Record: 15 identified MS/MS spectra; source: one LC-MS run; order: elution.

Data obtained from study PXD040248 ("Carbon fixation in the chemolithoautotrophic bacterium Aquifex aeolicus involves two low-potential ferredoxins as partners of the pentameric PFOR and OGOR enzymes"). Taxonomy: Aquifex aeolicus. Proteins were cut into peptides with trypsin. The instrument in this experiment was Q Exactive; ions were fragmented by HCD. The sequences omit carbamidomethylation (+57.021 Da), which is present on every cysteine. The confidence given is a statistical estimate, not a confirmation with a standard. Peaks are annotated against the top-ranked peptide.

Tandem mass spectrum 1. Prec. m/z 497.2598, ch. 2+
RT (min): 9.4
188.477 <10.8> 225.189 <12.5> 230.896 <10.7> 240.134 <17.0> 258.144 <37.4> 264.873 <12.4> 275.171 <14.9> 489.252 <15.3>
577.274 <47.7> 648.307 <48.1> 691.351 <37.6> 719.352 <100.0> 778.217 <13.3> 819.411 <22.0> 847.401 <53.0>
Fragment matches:
mz,ion
258.144,y2-NH3
275.171,y2
577.274,b4
648.307,b5
691.351,y6-H2O
719.352,b6
819.411,y7-H2O
847.401,b7
Sequence: RQYEAAQK
Confidence: 99%
Cleavages seen: 4 of 7
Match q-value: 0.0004
Species: Aquifex aeolicus
Measured neutral mass: 992.505 Da

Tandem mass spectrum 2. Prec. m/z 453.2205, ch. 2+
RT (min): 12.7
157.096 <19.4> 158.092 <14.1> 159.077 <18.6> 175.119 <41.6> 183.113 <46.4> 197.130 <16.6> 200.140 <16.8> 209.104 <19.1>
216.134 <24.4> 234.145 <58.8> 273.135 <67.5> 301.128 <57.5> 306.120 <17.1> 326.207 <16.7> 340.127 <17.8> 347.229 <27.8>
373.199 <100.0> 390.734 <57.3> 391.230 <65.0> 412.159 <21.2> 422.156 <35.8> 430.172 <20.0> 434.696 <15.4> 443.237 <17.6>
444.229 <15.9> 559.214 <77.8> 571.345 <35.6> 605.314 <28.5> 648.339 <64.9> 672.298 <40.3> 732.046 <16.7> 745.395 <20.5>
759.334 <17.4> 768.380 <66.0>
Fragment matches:
mz,ion
216.134,y2-H2O
234.145,y2
273.135,a2
301.128,b2
347.229,y3
412.159,b3-H2O
422.156,int YEE
430.172,b3
559.214,b4
605.314,y5
672.298,b5
759.334,b6
768.380,y6
Sequence: HYEELSK
Confidence: 99%
Cleavages seen: 6 of 6
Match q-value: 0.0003
Species: Aquifex aeolicus
Measured neutral mass: 904.426 Da

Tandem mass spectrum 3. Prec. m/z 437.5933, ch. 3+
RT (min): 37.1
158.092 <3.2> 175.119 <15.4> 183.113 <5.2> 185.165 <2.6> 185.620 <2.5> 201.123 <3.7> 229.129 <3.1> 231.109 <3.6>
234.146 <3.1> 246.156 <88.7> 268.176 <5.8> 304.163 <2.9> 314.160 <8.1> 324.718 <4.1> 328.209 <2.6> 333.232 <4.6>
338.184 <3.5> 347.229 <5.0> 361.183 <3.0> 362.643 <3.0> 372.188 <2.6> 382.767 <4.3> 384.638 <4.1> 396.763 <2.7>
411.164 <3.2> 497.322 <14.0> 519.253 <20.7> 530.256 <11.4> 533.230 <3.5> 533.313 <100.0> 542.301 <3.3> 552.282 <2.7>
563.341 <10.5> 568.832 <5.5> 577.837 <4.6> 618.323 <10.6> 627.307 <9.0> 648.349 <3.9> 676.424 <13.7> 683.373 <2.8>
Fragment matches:
mz,ion
158.092,y1-NH3
175.119,y1
185.620,b3 2+
229.129,y2-NH3
234.146,b4 2+
246.156,y2
347.229,b6 2+
361.183,y3
396.763,b7 2+
519.253,y5
533.313,b10 2+
563.341,b5-NH3
568.832,b11 2+
618.323,y6
676.424,b6-NH3
Sequence: GRRPLLVGTDAR
Confidence: 99%
Cleavages seen: 7 of 11
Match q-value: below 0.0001
Species: Aquifex aeolicus
Measured neutral mass: 1309.758 Da
Further peaks fit a co-eluting peptide: NKEPTLPPEER/3 at m/z 437.23, with y2 304.163, b3 372.188, y4 530.256, y5 627.307, b6 683.373

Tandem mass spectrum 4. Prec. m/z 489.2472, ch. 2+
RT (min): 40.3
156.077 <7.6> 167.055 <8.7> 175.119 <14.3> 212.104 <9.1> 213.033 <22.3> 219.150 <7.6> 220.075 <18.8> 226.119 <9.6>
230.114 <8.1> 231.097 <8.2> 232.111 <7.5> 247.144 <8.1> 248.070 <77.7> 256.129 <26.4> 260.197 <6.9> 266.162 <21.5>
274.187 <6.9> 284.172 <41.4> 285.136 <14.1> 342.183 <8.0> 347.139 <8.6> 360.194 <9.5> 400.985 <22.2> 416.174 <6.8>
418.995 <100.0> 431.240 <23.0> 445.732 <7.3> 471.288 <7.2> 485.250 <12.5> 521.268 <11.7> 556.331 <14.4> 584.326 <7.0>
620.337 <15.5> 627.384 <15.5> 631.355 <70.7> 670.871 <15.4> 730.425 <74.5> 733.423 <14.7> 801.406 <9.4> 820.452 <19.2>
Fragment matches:
mz,ion
220.075,a2
248.070,b2
266.162,y2-H2O
284.172,y2
285.136,int FH
347.139,b3
431.240,y3
445.732,y7 2+
485.250,int SIFH
631.355,y5
730.425,y6
Sequence: SCVSIFHK
Confidence: 99%
Cleavages seen: 5 of 7
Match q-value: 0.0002
Species: Aquifex aeolicus
Measured neutral mass: 976.480 Da

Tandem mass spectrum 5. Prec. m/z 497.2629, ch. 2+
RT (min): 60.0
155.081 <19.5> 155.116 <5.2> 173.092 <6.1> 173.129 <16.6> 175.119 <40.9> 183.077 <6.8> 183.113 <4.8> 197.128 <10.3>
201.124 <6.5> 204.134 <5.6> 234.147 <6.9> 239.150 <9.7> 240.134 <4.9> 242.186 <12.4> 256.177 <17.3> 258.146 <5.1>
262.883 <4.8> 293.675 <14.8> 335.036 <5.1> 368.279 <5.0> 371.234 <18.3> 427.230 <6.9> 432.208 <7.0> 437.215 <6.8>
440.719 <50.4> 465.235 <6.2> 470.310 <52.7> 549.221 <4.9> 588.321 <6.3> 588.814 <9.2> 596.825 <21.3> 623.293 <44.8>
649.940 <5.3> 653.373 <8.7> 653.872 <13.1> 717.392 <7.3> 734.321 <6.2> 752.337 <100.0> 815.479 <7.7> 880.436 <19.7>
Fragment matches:
mz,ion
175.119,y1
240.134,int KE-H2O
242.186,b2
258.146,int KE
371.234,b3
432.208,y6-NH3 2+
437.215,y3
440.719,y6 2+
623.293,y4
734.321,y5-H2O
752.337,y5
880.436,y6
Sequence: IKEWFDR
Confidence: 99%
Cleavages seen: 5 of 6
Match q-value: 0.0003
Species: Aquifex aeolicus
Measured neutral mass: 992.511 Da

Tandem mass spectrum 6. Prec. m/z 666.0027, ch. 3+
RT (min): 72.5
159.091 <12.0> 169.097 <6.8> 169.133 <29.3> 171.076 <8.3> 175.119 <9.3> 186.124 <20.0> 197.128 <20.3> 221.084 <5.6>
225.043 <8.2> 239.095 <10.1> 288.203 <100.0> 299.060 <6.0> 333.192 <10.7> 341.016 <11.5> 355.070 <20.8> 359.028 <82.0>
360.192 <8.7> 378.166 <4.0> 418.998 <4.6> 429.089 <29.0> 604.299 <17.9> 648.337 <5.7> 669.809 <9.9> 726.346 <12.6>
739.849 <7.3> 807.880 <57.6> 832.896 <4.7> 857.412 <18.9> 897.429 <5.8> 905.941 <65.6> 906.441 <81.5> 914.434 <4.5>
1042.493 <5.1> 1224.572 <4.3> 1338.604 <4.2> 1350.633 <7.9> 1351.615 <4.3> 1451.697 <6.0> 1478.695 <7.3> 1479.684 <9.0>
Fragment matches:
mz,ion
159.091,imm W
169.097,b2-NH3
186.124,b2
333.192,y2
360.192,int PVY
604.299,y14 3+
669.809,y10 2+
726.346,y11 2+
807.880,y12 2+
857.412,y13 2+
897.429,y14-NH3 2+
905.941,y14 2+
906.441,y14 2+ 13C
1224.572,y9
1338.604,y10
1451.697,y11
Sequence: GKPVYLNGERYEEQWK
Confidence: 90%
Cleavages seen: 7 of 15
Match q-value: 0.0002
Species: Aquifex aeolicus
Measured neutral mass: 1994.986 Da

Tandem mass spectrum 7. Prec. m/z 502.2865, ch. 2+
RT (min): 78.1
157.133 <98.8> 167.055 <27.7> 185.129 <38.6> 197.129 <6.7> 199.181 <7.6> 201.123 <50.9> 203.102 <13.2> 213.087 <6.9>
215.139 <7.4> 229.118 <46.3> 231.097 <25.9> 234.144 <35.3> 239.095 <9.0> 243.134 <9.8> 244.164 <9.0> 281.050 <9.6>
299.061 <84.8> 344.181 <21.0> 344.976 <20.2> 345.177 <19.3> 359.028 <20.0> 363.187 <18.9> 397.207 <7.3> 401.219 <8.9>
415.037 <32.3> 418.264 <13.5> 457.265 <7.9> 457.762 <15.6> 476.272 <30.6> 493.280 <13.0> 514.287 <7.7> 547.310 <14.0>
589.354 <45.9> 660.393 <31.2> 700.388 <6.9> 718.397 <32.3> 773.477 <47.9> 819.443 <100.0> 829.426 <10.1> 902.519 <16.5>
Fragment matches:
mz,ion
157.133,a2
185.129,b2
197.129,int LT-H2O
203.102,int TE-CO
213.087,int TE-H2O
215.139,int LT
231.097,int TE
234.144,y2
243.134,int EI
344.181,int LTE
345.177,y3-H2O
363.187,y3
397.207,b4-H2O
401.219,y7-H2O 2+
457.265,int LTEI
457.762,y8-H2O 2+
476.272,y4
493.280,precursor-H2O 2+
589.354,y5
700.388,y6-H2O
718.397,y6
819.443,y7
Sequence: ALTEILESK
Confidence: 99%
Cleavages seen: 6 of 8
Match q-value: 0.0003
Species: Aquifex aeolicus
Measured neutral mass: 1002.558 Da

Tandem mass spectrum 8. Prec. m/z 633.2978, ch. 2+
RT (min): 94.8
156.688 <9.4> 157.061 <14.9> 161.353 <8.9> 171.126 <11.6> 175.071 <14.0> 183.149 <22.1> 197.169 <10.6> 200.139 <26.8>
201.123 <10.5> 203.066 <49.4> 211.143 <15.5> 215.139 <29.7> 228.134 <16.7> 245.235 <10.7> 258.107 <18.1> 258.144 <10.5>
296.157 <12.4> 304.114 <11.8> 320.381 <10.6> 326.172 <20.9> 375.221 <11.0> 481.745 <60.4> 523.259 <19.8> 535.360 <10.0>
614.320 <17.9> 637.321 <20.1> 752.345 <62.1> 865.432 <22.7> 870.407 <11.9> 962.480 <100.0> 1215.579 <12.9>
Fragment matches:
mz,ion
175.071,a2
183.149,int PL-CO
203.066,b2
211.143,int PL
258.144,y2-H2O
304.114,b3
326.172,int PLD
375.221,y3
481.745,y8 2+
523.259,y9-H2O 2+
637.321,y5
752.345,y6
865.432,y7
962.480,y8
Sequence: SDTPLDFDVEK
Confidence: 99%
Cleavages seen: 6 of 10
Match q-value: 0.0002
Species: Aquifex aeolicus
Measured neutral mass: 1264.581 Da

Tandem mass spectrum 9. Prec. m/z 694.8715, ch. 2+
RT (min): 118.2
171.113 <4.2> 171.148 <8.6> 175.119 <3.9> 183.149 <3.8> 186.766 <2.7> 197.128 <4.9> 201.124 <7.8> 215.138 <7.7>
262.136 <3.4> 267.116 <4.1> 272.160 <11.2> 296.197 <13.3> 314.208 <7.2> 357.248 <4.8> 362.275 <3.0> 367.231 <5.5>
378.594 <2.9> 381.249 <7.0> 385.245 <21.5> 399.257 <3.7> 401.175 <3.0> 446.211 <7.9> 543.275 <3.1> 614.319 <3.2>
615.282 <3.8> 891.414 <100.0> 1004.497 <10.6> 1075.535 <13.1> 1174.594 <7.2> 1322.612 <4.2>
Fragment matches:
mz,ion
171.113,int VA
175.119,y1
197.128,b2-H2O
201.124,int TV
215.138,b2
272.160,int TVA
296.197,b3-H2O
314.208,b3
357.248,a4
367.231,b4-H2O
381.249,int VALP
385.245,b4
446.211,y7 2+
891.414,y7
1004.497,y8
1075.535,y9
1174.594,y10
Sequence: ITVALPFTCPNR
Confidence: 90%
Cleavages seen: 5 of 11
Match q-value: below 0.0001
Species: Aquifex aeolicus
Measured neutral mass: 1387.728 Da

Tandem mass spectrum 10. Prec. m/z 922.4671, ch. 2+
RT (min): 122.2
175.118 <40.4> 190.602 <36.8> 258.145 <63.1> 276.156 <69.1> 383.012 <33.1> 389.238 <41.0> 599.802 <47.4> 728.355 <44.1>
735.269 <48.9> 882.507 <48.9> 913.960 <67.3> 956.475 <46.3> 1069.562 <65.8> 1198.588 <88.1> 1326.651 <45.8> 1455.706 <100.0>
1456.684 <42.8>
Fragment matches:
mz,ion
258.145,y2-H2O
276.156,y2
389.238,y3
599.802,b10 2+
728.355,b12 2+
913.960,precursor-NH3 2+
956.475,b8
1069.562,b9
1198.588,b10
1326.651,b11
1455.706,b12
Sequence: VEREELEALEQELEK
Confidence: 90%
Cleavages seen: 6 of 14
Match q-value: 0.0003
Species: Aquifex aeolicus
Measured neutral mass: 1842.920 Da

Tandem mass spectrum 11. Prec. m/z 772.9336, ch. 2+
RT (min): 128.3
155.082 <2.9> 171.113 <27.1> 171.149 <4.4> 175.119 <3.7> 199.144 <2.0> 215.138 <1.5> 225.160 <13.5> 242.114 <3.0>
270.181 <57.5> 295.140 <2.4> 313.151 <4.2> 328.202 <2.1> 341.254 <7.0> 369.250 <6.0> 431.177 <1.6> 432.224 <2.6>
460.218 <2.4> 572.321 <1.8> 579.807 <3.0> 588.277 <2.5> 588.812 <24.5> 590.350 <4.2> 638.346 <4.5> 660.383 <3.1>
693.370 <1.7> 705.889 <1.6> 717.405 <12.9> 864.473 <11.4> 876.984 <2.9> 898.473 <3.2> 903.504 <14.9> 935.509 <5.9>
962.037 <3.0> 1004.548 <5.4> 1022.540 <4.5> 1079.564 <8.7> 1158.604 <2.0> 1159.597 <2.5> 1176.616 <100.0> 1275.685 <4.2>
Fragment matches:
mz,ion
155.082,int PG
171.113,b2
171.149,int VV-CO
175.119,y1
199.144,int VV
242.114,int PGS
270.181,b3
313.151,int PGSA
341.254,a4
369.250,b4
460.218,int PGSAF
572.321,y5-NH3
579.807,y12-H2O 2+
588.812,y12 2+
638.346,y13 2+
660.383,y6
717.405,y7
864.473,y8
935.509,y9
1022.540,y10
1079.564,y11
1158.604,y12-H2O
1159.597,y12-NH3
1176.616,y12
1275.685,y13
Sequence: VAVVPGSAFGAPGFLR
Confidence: 99%
Cleavages seen: 10 of 15
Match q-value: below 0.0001
Species: Aquifex aeolicus
Measured neutral mass: 1543.853 Da

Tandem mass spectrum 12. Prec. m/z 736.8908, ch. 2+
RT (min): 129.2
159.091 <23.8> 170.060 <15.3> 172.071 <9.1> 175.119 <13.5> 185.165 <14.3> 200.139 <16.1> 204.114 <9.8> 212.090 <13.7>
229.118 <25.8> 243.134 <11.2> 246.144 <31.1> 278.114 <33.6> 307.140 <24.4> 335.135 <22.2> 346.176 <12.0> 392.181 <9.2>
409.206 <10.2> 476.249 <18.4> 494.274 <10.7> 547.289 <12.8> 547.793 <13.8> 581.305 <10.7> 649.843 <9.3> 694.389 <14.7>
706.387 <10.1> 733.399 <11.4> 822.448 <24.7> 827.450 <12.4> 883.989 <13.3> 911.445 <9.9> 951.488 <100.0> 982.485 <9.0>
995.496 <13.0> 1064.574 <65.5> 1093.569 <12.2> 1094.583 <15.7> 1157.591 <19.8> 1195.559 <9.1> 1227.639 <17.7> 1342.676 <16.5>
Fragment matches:
mz,ion
229.118,y2-NH3
243.134,int EI
246.144,y2
278.114,int YN
392.181,y3-NH3
409.206,y3
476.249,b9 2+
494.274,b5
581.305,b6
694.389,b7
822.448,b8
951.488,b9
1064.574,b10
1227.639,b11
Sequence: GLSVHSLQEIYNI
Confidence: 99%
Cleavages seen: 7 of 12
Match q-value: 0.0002
Species: Aquifex aeolicus
Measured neutral mass: 1471.767 Da

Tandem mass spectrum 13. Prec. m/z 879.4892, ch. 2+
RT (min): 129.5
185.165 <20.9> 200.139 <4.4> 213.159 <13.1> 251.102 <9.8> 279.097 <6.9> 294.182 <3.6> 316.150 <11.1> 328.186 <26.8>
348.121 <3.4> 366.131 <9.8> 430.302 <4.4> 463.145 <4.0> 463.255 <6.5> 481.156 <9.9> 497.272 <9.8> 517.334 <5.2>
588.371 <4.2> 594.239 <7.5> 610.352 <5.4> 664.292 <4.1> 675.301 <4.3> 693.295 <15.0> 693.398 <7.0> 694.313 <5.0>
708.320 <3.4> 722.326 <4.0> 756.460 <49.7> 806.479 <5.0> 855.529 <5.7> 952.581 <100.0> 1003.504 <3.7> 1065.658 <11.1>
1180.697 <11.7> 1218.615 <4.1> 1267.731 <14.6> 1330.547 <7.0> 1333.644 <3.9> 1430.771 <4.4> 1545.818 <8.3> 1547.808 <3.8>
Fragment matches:
mz,ion
185.165,a2
213.159,b2
251.102,int YS
279.097,int DY
294.182,int PVP
316.150,int SDL
328.186,b3
348.121,int DYS-H2O
366.131,int DYS
430.302,y4
481.156,int DYSD
497.272,int PAASGI
517.334,y5
588.371,y6
675.301,b6-H2O
756.460,y8
855.529,y9
952.581,y10
1065.658,y11
1180.697,y12
1267.731,y13
1545.818,y15
Sequence: IVDYSDLPVPAASGIIK
Confidence: 99%
Cleavages seen: 11 of 16
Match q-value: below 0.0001
Species: Aquifex aeolicus
Measured neutral mass: 1756.964 Da

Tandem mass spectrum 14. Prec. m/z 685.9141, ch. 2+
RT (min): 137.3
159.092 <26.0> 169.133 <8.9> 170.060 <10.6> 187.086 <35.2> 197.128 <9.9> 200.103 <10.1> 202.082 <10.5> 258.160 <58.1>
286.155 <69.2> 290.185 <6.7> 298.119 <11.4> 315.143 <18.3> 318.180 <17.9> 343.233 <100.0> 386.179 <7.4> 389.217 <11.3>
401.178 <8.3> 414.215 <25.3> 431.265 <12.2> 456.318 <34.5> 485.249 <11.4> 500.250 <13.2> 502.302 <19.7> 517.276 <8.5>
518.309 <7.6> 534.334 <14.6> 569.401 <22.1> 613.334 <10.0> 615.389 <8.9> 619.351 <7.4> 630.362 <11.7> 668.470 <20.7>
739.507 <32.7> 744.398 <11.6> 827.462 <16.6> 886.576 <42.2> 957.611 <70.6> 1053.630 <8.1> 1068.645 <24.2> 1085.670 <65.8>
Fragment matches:
mz,ion
159.092,imm W
169.133,int PV-CO
197.128,int PV
200.103,int QA
258.160,a2
286.155,b2
315.143,int WQ
318.180,int FAV
343.233,y3
386.179,int WQA
389.217,int AFAV
414.215,b3
431.265,int FAVL
456.318,y4
485.249,b4
569.401,y5
668.470,y6
739.507,y7
886.576,y8
957.611,y9
1068.645,y10-NH3
1085.670,y10
Sequence: VWQAFAVLLPVK
Confidence: 99%
Cleavages seen: 8 of 11
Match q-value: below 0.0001
Species: Aquifex aeolicus
Measured neutral mass: 1369.814 Da

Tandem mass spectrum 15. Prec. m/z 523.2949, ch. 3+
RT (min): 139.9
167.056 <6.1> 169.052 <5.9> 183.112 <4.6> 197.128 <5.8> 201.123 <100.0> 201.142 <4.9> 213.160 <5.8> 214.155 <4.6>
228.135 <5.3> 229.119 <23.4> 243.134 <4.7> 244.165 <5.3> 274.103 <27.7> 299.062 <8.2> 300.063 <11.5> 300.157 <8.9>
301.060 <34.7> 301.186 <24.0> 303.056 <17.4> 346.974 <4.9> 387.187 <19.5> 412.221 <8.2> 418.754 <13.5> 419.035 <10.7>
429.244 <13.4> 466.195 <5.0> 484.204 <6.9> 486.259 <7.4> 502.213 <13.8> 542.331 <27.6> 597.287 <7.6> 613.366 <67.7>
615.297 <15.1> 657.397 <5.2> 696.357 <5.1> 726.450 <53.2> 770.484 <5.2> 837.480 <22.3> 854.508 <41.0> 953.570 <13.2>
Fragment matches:
mz,ion
201.123,a2
213.160,int LV
228.135,int VQ
229.119,b2
243.134,int EL
244.165,y2
274.103,int SGE
300.157,int GEL
301.186,y3
387.187,int LSGE
412.221,y4-NH3
429.244,y4
484.204,b5-H2O
502.213,b5
542.331,y5
597.287,b6-H2O
613.366,y6
615.297,b6
696.357,b7-H2O
726.450,y7
837.480,y8-NH3
854.508,y8
953.570,y9
Sequence: DLSGELVQIALQGPK
Confidence: 99%
Cleavages seen: 10 of 14
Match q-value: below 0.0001
Species: Aquifex aeolicus
Measured neutral mass: 1566.863 Da